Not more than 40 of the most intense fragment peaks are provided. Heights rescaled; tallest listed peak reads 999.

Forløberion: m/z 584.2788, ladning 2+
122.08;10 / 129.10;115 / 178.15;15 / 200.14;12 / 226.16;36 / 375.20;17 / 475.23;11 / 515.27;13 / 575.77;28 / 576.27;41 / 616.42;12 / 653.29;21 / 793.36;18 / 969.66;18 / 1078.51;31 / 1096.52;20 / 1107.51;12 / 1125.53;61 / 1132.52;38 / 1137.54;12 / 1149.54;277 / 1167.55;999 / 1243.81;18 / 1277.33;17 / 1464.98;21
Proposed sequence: RRSDYDREA
Estimated confidence: 0.90
Molecular formula: C46H74N18O18 | Precursor mass error: +0.2 ppm | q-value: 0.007
Explained peaks: precursor = 1167.55, b8 = 1078.51, precursor-NH3 2+ = 575.77, y5 = 653.29, b6 = 793.36, y3 = 375.20, b4 = 515.27, b7 2+ = 475.23

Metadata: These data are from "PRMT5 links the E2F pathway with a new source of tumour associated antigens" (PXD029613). Sample organism: Homo sapiens. Experimental condition: strain: HCT116; material: colon cancer cells. Measurement was carried out with no protease digestion. The instrument was Orbitrap Fusion Lumos.